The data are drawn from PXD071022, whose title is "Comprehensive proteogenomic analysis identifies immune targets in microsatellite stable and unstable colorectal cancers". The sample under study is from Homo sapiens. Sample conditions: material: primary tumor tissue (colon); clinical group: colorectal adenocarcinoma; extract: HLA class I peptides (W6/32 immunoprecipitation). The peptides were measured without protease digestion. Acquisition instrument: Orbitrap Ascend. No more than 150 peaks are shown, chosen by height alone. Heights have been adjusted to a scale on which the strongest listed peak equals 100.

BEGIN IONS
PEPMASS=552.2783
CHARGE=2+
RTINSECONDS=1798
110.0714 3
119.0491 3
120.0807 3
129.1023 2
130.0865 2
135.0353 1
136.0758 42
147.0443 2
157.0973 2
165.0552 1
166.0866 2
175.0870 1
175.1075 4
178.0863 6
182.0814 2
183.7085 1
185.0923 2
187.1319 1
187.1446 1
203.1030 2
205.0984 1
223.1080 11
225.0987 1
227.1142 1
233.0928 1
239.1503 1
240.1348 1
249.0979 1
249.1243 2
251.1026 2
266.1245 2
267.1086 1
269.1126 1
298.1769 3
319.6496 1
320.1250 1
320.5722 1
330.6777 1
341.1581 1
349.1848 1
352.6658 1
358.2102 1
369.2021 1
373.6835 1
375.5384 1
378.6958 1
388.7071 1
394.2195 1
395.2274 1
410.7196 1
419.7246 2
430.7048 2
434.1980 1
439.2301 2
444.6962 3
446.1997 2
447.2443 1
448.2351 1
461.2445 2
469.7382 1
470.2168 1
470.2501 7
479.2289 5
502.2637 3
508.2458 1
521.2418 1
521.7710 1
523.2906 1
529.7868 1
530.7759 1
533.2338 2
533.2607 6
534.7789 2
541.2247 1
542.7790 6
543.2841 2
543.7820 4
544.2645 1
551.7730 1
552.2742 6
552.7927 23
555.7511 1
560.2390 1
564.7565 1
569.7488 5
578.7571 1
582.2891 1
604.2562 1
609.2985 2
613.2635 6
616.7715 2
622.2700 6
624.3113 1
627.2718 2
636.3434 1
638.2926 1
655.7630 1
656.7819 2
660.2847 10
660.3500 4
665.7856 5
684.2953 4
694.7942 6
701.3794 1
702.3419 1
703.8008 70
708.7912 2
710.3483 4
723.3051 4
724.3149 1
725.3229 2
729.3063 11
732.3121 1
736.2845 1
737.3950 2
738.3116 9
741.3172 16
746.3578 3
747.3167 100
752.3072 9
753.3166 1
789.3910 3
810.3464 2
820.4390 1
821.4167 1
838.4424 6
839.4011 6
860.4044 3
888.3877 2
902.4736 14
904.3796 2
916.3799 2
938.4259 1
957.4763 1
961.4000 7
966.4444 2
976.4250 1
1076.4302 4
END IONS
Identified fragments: 166.0866 y1, 747.3167 y6, 860.4044 y7, 430.7048 y7++, 609.2985 b5, 710.3483 b6, 839.4011 b7, 469.7382 b8++, 729.3063 y6-H2O, 227.1142 b2-NH3, 552.2742 prec++, 110.0714 imm(H), 120.0807 imm(F)
Proposed peptides:
  SRLDHTEVF: 0.50